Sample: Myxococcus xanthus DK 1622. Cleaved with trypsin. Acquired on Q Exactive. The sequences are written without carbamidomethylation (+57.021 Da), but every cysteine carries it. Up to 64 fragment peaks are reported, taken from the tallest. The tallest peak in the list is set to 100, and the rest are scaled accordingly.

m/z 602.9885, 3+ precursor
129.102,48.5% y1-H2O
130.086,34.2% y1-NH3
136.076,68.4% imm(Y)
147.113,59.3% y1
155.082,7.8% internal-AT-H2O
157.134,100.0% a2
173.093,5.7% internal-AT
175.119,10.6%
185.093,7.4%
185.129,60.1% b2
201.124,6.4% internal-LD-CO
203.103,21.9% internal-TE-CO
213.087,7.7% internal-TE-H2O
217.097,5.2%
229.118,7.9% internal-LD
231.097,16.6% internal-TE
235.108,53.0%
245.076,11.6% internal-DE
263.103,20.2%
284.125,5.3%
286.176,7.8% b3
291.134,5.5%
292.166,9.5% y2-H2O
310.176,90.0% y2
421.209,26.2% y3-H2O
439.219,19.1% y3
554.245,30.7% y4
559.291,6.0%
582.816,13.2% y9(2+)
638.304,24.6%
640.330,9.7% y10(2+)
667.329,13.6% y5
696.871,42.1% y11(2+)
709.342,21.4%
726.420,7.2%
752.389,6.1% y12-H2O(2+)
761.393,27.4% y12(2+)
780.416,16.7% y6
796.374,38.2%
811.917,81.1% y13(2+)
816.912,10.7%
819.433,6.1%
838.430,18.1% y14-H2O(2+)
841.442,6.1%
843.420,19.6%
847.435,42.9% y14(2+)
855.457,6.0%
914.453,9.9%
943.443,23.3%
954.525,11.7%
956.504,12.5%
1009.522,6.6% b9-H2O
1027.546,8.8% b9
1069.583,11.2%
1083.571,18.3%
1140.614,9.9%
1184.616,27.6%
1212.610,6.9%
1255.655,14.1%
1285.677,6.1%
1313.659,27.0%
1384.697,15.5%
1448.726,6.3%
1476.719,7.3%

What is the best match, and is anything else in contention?
* LATELDRLDLIDEYK (very strong, 99%)

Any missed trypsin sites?
The number of missed sites is 1: after R7.

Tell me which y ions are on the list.
y1, y2, y3, y4, y5, y6, y9, y10, y11, y12, y13 and y14.

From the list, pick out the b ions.
b2, b3 and b9.

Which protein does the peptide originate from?
RibD domain protein (MXAN_6138, Q1CZA3), residues 125 to 139; the same sequence is also encoded elsewhere (other genes: 1).